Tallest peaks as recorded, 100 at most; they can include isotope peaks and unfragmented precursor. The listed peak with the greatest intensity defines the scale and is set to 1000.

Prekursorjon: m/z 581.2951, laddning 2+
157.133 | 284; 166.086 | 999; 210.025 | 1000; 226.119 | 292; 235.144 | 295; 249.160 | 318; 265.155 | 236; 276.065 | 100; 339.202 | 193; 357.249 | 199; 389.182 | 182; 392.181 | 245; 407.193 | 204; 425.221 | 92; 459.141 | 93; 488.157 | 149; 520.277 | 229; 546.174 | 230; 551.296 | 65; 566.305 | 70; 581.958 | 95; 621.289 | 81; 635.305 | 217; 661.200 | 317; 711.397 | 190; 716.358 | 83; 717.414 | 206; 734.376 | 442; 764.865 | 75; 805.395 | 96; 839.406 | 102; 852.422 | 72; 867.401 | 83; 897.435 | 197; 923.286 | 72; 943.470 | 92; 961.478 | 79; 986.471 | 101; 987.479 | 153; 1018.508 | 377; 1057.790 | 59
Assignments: 166.09 is y1 +F, 265.16 is y2 +V, 407.19 is b3 +DKY, 520.28 is b4 +L, 635.31 is b5 +D, 734.38 is b6 +V, 897.44 is b7 +Y, 226.12 is b2-H2O, 389.18 is b3-H2O, 716.36 is b6-H2O, 392.18 is internal YLD
Proposed sequence: DKYLDVYVF
Assignment confidence: 0.99
Mods: none; Precursor mass error: +0.2 ppm; Backbone bonds with an ion: 6 of 8; From protein: C3/C5 convertase (LOC106563698, A0A1S3L2E5); Measured neutral mass: 1160.576 Da

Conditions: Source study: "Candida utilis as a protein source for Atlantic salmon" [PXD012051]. The sample material stems from Salmo salar. Atlantic salmon were fed a fishmeal control diet or diets with soybean meal and/or Candida utilis yeast to study distal intestine responses and plasma proteome changes. Plasma from four fish per diet (fishmeal, soybean meal, soybean meal plus 200 g/kg C. utilis, fishmeal plus 200 g/kg C. utilis) was sampled after 30 days of feeding and analysed by label-free proteomics. Recorded for this sample: material: blood plasma. Protein digestion was performed with trypsin. Acquired on Q Exactive.